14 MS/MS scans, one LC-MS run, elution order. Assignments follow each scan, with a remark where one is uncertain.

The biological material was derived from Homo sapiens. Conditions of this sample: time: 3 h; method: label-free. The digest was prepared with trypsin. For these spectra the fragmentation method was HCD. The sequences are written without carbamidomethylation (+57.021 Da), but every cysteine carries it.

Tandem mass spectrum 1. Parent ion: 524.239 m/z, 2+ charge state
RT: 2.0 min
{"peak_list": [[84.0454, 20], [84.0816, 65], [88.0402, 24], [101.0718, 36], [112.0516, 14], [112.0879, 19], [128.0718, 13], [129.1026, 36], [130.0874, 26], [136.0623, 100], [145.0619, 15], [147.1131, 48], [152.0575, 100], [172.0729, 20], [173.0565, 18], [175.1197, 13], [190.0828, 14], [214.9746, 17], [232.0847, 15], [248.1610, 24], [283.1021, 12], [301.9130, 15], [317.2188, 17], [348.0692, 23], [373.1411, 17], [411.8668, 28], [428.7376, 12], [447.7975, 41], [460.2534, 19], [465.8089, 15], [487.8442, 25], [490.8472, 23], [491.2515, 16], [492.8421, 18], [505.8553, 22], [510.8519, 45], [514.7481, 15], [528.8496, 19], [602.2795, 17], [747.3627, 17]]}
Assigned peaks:
imm(E-H2O): 84.0454
imm(K-NH3): 84.0816
a1: 88.0402
imm(Q): 101.0718
y1-H2O: 129.1026
y1-NH3: 130.0874
a2: 145.0619
y1: 147.1131
b2: 173.0565
y2: 248.1610
b3-H2O: 283.1021
y4: 491.2515
y5-NH3: 602.2795
y6: 747.3627
Proposed peptide: DGQQQNETK
Assignment confidence: 99%
Formula: C40H66N14O19
Matched intensity: 36%
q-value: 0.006
Observed mass: 1046.463 Da

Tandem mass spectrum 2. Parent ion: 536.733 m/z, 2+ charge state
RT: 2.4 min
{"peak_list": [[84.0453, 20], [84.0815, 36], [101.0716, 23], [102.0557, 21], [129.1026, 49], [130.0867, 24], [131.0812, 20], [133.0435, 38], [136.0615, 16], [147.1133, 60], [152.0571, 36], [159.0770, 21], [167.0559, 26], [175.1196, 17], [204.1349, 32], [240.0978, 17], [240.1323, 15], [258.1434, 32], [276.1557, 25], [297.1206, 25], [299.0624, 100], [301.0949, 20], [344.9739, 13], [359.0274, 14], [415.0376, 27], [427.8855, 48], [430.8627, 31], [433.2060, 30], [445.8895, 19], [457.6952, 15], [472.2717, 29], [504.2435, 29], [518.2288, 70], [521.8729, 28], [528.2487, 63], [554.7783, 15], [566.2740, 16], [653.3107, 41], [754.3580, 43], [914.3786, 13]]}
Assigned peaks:
imm(K-NH3): 84.0815
y1-H2O: 129.1026
y1-NH3: 130.0867
a2: 131.0812
imm(C(cam)): 133.0435
y1: 147.1133
b2: 159.0770
b3-H2O: 301.0949
y9(2+): 457.6952
y6: 566.2740
y7: 653.3107
y8: 754.3580
y9: 914.3786
Proposed peptide: ASCTSSTSGSK
Assignment confidence: 99%
Formula: C39H69N13O20S
Matched intensity: 33%
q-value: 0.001
Observed mass: 1071.451 Da

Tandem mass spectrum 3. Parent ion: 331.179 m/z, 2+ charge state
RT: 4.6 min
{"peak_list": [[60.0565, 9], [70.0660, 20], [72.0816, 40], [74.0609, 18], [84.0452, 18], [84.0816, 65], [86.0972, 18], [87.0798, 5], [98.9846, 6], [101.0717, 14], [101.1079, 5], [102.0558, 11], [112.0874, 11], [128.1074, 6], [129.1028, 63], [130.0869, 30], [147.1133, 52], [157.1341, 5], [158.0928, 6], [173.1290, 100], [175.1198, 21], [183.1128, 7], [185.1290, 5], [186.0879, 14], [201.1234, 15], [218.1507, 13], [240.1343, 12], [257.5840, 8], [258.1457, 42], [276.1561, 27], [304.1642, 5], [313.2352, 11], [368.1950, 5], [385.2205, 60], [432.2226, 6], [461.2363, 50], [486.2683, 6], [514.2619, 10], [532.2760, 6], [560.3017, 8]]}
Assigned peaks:
imm(E-H2O): 84.0452
imm(K-NH3): 84.0816
imm(L/I): 86.0972
imm(K): 101.1079
imm(E): 102.0558
y1-H2O: 129.1028
y1-NH3: 130.0869
y1: 147.1133
a2: 173.1290
b2-H2O: 183.1128
b2: 201.1234
y2: 218.1507
b3-H2O: 240.1343
b3: 258.1457
y5: 461.2363
Proposed peptide: SLGEGAK
Assignment confidence: 85%
Could also be: another sequence or form - 15%
Formula: C27H48N8O11
Matched intensity: 60%
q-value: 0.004
Observed mass: 660.343 Da

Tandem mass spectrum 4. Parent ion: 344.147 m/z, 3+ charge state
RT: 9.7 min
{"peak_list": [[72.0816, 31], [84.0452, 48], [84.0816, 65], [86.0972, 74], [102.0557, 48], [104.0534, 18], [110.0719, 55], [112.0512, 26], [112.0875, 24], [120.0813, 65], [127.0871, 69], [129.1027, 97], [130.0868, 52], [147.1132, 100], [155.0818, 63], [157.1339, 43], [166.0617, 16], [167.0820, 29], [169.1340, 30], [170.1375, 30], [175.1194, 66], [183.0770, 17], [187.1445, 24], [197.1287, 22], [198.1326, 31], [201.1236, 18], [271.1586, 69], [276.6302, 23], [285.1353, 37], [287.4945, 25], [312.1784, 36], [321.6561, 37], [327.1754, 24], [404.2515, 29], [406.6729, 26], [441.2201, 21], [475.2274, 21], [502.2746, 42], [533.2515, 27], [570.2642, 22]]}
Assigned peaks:
imm(E-H2O): 84.0452
a1: 102.0557
imm(M): 104.0534
imm(H): 110.0719
imm(R-NH3): 112.0875
y1: 175.1194
b2-H2O: 183.0770
y4-H2O(2+): 276.6302
y2: 312.1784
y6-H2O(2+): 406.6729
y3: 441.2201
y4: 570.2642
Proposed peptide: EAEMEEHR
Assignment confidence: 99%
Formula: C40H63N13O17S
Matched intensity: 25%
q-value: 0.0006
Observed mass: 1029.419 Da

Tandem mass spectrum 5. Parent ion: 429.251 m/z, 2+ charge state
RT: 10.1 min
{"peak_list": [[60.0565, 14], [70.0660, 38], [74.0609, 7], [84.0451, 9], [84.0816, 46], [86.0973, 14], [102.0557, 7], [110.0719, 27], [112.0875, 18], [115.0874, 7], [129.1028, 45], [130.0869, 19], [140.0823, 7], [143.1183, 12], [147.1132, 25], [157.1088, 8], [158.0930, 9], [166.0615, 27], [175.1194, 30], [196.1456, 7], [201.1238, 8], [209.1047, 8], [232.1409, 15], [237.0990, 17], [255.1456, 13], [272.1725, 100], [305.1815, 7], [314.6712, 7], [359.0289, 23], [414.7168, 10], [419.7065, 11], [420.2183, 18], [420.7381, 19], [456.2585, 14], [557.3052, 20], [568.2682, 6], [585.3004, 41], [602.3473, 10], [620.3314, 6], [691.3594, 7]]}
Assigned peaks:
imm(E-H2O): 84.0451
imm(L/I): 86.0973
imm(E): 102.0557
imm(R-NH3): 112.0875
y1-H2O: 157.1088
y1-NH3: 158.0930
y1: 175.1194
y2: 232.1409
precursor-NH3(2+): 420.7381
y5-NH3: 585.3004
Proposed peptide: RVIQEGR
Assignment confidence: 80%
Could also be: another sequence or form - 20%
Observed mass: 856.487 Da

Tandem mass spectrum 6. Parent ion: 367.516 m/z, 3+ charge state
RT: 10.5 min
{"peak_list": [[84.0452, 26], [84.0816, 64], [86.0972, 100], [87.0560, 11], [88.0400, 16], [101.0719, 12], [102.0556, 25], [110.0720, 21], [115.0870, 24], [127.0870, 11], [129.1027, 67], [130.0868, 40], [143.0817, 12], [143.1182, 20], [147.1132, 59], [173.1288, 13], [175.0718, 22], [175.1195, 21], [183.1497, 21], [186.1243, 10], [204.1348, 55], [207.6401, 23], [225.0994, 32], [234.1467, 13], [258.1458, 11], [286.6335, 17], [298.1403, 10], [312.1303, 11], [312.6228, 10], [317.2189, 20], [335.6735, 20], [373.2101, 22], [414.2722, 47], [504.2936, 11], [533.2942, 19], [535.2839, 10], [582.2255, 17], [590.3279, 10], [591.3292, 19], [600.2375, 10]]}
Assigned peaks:
imm(K-NH3): 84.0816
imm(L/I): 86.0972
imm(N): 87.0560
imm(H): 110.0720
y1-H2O: 129.1027
y1-NH3: 130.0868
y1: 147.1132
int. SS: 175.0718
y2-H2O: 186.1243
y2: 204.1348
y4(2+): 207.6401
b2: 225.0994
b3: 312.1303
y3: 317.2189
y4: 414.2722
b6-H2O: 582.2255
b6: 600.2375
Proposed peptide: SHSSNSSPIGK
Assignment confidence: 99%
Formula: C44H73N15O18
Matched intensity: 62%
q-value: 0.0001
Observed mass: 1099.526 Da

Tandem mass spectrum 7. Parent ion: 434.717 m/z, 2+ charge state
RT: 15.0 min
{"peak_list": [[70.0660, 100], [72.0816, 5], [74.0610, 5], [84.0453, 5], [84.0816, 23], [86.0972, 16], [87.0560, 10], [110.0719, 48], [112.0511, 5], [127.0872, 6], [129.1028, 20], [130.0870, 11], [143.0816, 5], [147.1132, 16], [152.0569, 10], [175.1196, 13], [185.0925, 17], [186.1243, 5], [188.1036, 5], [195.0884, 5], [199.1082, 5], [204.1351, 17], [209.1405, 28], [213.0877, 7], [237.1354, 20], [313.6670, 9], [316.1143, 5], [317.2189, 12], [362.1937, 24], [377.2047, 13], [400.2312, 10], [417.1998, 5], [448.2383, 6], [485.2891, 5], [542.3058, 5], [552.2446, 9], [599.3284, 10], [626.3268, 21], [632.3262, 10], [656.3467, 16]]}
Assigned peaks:
imm(P): 70.0660
imm(V): 72.0816
y1: 175.1196
a2: 185.0925
b2: 213.0877
y9(2+): 377.2047
y5: 485.2891
y6: 542.3058
y7: 599.3284
y8: 656.3467
Proposed peptide: DPGGGGGPVR
Assignment confidence: 99%
Formula: C35H57N13O13
Matched intensity: 34%
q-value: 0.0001
Observed mass: 867.419 Da

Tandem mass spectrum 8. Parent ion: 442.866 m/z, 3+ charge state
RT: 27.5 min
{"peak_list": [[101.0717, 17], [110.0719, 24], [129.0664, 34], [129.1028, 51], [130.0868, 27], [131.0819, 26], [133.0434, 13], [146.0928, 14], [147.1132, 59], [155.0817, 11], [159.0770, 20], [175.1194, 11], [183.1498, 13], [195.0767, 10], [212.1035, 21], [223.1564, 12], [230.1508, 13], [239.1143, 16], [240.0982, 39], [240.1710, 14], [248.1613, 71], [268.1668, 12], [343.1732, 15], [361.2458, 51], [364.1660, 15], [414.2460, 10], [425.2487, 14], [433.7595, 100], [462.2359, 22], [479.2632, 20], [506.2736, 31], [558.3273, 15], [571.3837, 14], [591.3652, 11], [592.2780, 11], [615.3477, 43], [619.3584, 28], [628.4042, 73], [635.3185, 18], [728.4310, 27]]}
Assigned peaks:
y1-H2O: 129.1028
y1-NH3: 130.0868
imm(C(cam)): 133.0434
y1: 147.1132
y3: 364.1660
y5: 592.2780
Proposed peptide: DKPYACDICGK
Assignment confidence: 90%
Formula: C55H87N15O19S2
Matched intensity: 17%
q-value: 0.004
Observed mass: 1325.576 Da

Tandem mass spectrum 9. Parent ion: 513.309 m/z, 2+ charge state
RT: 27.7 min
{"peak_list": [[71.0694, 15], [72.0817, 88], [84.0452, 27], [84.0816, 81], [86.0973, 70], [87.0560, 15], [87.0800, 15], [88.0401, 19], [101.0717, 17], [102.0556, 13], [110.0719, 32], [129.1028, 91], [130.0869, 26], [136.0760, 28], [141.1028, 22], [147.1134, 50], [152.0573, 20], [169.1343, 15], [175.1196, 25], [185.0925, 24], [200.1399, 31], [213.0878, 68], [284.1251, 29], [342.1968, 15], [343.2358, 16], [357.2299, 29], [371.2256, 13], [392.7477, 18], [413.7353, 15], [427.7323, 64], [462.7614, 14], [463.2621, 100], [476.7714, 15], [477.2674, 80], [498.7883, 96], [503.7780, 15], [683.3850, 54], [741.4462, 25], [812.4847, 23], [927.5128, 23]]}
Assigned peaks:
imm(V): 72.0817
imm(Q-NH3): 84.0452
imm(K-NH3): 84.0816
imm(L/I): 86.0973
imm(D): 88.0401
imm(Q): 101.0717
y1-H2O: 129.1028
y1-NH3: 130.0869
y1: 147.1134
b6(2+): 342.1968
y3: 343.2358
b6: 683.3850
Proposed peptide: IRVDAQPVK
Assignment confidence: 80%
Could also be: another sequence or form - 20%
Observed mass: 1024.603 Da

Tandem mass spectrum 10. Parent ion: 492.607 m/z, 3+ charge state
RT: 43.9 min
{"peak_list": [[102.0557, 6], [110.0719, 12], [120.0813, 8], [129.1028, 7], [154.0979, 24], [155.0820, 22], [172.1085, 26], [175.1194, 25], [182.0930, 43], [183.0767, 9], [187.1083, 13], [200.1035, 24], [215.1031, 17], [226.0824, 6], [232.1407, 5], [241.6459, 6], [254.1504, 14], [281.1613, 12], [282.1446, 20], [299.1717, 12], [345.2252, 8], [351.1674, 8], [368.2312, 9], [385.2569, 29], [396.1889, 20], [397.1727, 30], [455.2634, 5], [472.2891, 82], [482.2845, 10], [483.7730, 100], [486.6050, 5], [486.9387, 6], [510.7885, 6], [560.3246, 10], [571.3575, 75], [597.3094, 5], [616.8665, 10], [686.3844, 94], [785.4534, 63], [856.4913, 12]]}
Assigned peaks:
a1: 102.0557
imm(H): 110.0719
y1: 175.1194
b2-H2O: 226.0824
y2: 232.1407
y4(2+): 241.6459
y3: 345.2252
y4: 482.2845
precursor-H2O(3+): 486.6050
precursor-H2O(3+) 13C: 486.9387
y9(2+): 510.7885
y10(2+): 560.3246
y5: 597.3094
y11(2+): 616.8665
Proposed peptide: ENLVRPGIDHLGR
Assignment confidence: 90%
Formula: C63H106N22O19
Matched intensity: 13%
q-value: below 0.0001
Observed mass: 1474.799 Da

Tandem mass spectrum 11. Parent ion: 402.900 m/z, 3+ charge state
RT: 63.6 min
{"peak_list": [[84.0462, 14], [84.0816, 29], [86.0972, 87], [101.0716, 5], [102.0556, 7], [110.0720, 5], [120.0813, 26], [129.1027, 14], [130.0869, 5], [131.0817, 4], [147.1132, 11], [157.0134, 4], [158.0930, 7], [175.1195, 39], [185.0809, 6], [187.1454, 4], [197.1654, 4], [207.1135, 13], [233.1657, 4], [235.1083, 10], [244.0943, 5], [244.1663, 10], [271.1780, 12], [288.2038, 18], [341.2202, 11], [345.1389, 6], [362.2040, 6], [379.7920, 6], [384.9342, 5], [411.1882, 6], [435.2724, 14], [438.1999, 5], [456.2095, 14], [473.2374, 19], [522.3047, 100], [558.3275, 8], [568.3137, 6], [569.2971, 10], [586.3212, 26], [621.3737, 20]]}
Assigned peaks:
imm(K-NH3): 84.0816
imm(L/I): 86.0972
imm(Q): 101.0716
imm(F): 120.0813
y1-NH3: 158.0930
y1: 175.1195
int. SF-CO: 207.1135
int. SF: 235.1083
int. DQ: 244.0943
y2-NH3: 271.1780
y2: 288.2038
int. QLV: 341.2202
int. TDQ: 345.1389
y3: 435.2724
b4-NH3: 456.2095
b4: 473.2374
y4: 522.3047
a5: 558.3275
b5-H2O: 568.3137
b5-NH3: 569.2971
b5: 586.3212
y5: 621.3737
Proposed peptide: KTDQLVSFLR
Assignment confidence: 99%
Formula: C54H91N15O16
Matched intensity: 80%
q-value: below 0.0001
Observed mass: 1205.678 Da

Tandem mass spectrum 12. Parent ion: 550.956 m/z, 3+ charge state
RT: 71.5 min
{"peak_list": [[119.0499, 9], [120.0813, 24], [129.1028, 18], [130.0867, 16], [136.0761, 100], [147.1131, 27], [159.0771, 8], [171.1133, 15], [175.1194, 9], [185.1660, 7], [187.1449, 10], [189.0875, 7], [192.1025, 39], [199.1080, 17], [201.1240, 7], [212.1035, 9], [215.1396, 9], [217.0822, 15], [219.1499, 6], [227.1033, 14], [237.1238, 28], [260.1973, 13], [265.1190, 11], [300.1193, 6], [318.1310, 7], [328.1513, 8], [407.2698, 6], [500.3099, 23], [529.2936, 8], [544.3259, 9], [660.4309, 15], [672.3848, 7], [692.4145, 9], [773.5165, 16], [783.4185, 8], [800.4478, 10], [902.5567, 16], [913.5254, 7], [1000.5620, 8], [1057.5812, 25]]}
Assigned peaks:
imm(F): 120.0813
y1-H2O: 129.1028
y1-NH3: 130.0867
imm(Y): 136.0761
y1: 147.1131
int. LG: 171.1133
int. TL-CO: 187.1449
int. TD-CO: 189.0875
int. SI: 201.1240
int. TL: 215.1396
int. TD: 217.0822
a2: 237.1238
y2: 260.1973
b2: 265.1190
int. TDT-H2O: 300.1193
int. TDT: 318.1310
y3: 407.2698
y9(2+): 529.2936
y4: 544.3259
y5: 672.3848
y6-NH3: 783.4185
y6: 800.4478
y7: 913.5254
y8: 1000.5620
y9: 1057.5812
Proposed peptide: YTDTLGSIQQHFLK
Assignment confidence: 90%
Formula: C75H115N19O23
Matched intensity: 66%
Observed mass: 1649.846 Da

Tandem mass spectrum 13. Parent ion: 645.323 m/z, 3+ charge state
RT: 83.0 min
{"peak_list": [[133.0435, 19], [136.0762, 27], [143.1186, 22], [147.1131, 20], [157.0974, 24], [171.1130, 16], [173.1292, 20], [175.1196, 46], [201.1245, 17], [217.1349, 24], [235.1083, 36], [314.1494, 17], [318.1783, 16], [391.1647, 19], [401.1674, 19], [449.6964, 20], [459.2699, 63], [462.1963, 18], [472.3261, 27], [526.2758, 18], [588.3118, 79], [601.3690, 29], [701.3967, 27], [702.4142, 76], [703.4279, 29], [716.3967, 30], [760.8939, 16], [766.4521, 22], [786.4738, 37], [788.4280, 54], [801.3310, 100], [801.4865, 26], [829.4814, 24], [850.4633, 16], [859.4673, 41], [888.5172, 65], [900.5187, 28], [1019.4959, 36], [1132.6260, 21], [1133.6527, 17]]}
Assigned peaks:
imm(C(cam)): 133.0435
b2: 157.0974
y1: 175.1196
y4: 459.2699
y5: 588.3118
y6: 701.3967
y7: 788.4280
y8: 859.4673
y9: 1019.4959
Proposed peptide: GVESQGMLLCASIEGINR
Assignment confidence: 90%
Formula: C79H136N24O28S2
Matched intensity: 31%
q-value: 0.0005
Observed mass: 1932.947 Da

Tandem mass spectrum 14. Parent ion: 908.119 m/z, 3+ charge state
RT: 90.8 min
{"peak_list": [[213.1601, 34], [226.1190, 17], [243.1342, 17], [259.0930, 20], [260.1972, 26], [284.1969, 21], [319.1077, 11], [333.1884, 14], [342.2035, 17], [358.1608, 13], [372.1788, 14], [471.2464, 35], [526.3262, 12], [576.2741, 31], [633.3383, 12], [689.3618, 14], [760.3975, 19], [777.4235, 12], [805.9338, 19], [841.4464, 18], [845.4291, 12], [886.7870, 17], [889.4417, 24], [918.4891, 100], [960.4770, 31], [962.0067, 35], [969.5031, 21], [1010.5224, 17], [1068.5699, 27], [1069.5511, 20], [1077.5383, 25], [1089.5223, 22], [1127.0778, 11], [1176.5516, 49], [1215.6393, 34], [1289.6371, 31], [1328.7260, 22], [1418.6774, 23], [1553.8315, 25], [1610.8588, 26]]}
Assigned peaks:
b5: 633.3383
b7: 845.4291
precursor-CH4SO(3+): 886.7870
y10: 1010.5224
Proposed peptide: RFESIPDM[Oxidation]LELDHLTVSGDVTFGK
Assignment confidence: 60%
Could also be: another sequence or form - 40%
Observed mass: 2721.335 Da